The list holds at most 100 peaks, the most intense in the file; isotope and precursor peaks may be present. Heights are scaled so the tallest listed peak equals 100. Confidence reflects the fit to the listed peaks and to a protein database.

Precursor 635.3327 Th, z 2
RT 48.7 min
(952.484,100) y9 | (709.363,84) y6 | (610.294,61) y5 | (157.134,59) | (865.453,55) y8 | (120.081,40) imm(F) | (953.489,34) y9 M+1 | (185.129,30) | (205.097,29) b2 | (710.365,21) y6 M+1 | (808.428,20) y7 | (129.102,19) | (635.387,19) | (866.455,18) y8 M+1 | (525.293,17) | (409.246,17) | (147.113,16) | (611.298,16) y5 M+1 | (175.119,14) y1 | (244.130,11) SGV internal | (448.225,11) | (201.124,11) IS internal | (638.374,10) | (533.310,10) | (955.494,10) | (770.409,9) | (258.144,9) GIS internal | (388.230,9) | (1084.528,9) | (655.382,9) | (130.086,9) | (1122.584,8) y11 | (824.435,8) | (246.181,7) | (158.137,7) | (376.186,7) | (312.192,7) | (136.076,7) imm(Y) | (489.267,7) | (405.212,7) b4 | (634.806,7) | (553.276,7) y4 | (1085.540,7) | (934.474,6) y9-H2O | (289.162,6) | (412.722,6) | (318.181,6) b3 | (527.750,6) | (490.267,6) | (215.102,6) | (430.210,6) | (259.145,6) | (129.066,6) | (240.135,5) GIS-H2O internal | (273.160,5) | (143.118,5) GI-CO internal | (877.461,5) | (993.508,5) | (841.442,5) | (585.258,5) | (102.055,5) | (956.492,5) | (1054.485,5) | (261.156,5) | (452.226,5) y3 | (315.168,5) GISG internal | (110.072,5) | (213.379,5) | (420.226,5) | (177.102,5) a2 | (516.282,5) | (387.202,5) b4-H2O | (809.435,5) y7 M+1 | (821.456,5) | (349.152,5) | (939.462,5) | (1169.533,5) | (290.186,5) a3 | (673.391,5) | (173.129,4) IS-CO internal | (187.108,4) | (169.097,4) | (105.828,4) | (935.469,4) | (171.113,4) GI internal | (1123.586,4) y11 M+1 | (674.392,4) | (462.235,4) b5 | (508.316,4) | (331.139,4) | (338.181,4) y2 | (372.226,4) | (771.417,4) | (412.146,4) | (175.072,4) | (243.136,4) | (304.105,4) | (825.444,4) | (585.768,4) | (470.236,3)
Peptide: FGISGVVGTNYR
Estimated confidence: confident
PTMs: none | Error: -0.4 ppm | Share of listed intensity explained: 55% | Neutral mass: 1268.651 Da | Stretches of unproven order: none

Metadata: The sample under study is from Maribacter sp. MAR_2009_72. The sample: strain: MAR_2009_72 (DSM 29384); material: cells; medium: HaHa_100V with 0.3 g/L casamino acids; treatment: galactose; dose: 2 g/L; time: harvest at OD600 0.25. Digested with trypsin. Instrument: Q Exactive HF (fragmentation by HCD).